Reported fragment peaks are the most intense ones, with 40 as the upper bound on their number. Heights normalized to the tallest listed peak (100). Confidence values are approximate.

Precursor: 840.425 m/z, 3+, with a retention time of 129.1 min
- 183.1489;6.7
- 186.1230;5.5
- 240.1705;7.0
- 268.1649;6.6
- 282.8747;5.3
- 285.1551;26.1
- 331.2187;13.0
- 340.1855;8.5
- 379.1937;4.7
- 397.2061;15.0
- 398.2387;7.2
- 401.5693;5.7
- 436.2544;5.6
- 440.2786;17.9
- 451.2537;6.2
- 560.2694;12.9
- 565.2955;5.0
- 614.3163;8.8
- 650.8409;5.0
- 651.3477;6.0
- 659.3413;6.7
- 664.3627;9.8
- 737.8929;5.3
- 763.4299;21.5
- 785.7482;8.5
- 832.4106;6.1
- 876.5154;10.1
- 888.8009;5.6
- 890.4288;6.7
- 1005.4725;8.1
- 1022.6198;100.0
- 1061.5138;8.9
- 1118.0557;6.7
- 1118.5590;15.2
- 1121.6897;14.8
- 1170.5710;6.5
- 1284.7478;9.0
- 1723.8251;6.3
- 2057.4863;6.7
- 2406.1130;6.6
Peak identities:
- y2 +RR, 331.2187
- y11^2, 650.8409
- y14^2 +FTD, 832.4106
- y18^2, 1061.5138
- y19^2 +L, 1118.0557
- b3 +NGI, 285.1551
- b4 +L, 398.2387
- y10-NH3, 1170.5710
- y11^2 iso1, 651.3477
- y19^2 iso1, 1118.5590
Potential peptides: {"NGILLTEDFTDIPDVETVTDRR": "about even, 60%", "something else": "about even, 40%"}
Observed mass: 2518.253 Da
Likely interfering peptide: GPLEYVPPAAVEVVLK (2+), giving b3 268.1649, b4 397.2061, b5 560.2694, b6 659.3413, y10 1022.6198, y11 1121.6897, y12 1284.7478

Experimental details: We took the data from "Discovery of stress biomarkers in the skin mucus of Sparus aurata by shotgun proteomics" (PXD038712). This one is from Sparus aurata. Recorded for this sample: material: skin mucus; treatment: hypoxia. For digestion, trypsin was used. Run on Q Exactive.